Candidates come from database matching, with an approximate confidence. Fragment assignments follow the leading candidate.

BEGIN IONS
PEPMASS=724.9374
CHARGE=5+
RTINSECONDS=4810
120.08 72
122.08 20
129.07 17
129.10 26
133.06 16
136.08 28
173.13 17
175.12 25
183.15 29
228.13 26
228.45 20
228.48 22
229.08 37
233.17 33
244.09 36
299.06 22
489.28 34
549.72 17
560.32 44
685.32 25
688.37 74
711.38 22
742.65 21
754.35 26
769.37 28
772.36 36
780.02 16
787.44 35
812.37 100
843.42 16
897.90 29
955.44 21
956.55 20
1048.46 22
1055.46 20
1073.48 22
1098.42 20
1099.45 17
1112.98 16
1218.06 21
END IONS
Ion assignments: 175.12: y1; 897.90: y15++; 955.44: y16++; 1048.46: y17++; 1112.98: y18++; 780.02: y19+++; 1218.06: y20++; 812.37: y20+++; 685.32: b7; 772.36: b8; 1073.48: b11; 754.35: b8-H2O; 1055.46: b11-H2O; 136.08: imm. Y
Ranked matches:
- SGRDTPASVDSIPLEWDHDYDLSRDLESAMSR: high
Mods: none
Elemental formula: C152H234N44O57S
Calculated mass: 3619.6485 Da
Precursor error: +0.6 ppm
Bonds covered: 10 of 31
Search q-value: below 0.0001
From protein: Nesprin-1 (SYNE1, Q8NF91)
Organism: Homo sapiens
Precursor neutral mass: 3619.651 Da

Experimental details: Source species: Homo sapiens. Experimental condition: strain: HEK-293T; material: nuclear extract; extract: mNeonGreen-Trap immunoprecipitation. The proteins had been digested by trypsin. MS/MS on Orbitrap Exploris 480, fragmentation by HCD.